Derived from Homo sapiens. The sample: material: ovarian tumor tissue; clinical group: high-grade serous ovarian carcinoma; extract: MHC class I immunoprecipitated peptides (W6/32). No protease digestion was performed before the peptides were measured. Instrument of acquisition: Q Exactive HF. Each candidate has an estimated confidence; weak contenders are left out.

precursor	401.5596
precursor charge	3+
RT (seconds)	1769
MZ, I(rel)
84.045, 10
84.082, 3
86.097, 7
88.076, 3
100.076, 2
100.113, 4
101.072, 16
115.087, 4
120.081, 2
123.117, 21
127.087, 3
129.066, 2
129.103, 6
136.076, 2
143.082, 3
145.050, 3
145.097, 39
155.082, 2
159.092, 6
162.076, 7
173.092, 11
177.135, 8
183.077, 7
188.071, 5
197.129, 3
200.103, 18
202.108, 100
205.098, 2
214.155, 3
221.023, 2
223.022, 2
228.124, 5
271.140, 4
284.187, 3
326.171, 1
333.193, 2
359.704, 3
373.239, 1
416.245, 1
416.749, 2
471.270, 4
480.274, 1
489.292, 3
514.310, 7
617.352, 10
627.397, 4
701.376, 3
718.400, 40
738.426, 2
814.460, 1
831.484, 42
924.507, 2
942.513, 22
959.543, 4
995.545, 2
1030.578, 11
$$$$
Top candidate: TAAQITQRKW (secure)
Elemental formula: C53H87N17O15
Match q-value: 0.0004
Protein match: HLA class I histocompatibility antigen, B alpha chain (HLA-B, P01889)
Ion assignments: 205.098 -> y1 +W; 333.193 -> y2 +K; 489.292 -> y3 +R; 617.352 -> y4 +Q; 718.400 -> y5 +T; 359.704 -> y5++; 831.484 -> y6 +I; 416.245 -> y6++; 959.543 -> y7 +Q; 480.274 -> y7++; 1030.578 -> y8 +A; 173.092 -> b2 +TA; 701.376 -> y5-NH3; 814.460 -> y6-NH3; 942.513 -> y7-NH3; 471.270 -> y7-H2O++; 155.082 -> b2-H2O; 145.097 -> a2; 115.087 -> internal AA-CO; 143.082 -> internal AA; 200.103 -> internal AQ; 271.140 -> internal AAQ; 514.310 -> internal TQRK; 84.045 -> imm(Q-NH3); 84.082 -> imm(K-NH3); 86.097 -> imm(L/I); 101.072 -> imm(Q); 159.092 -> imm(W)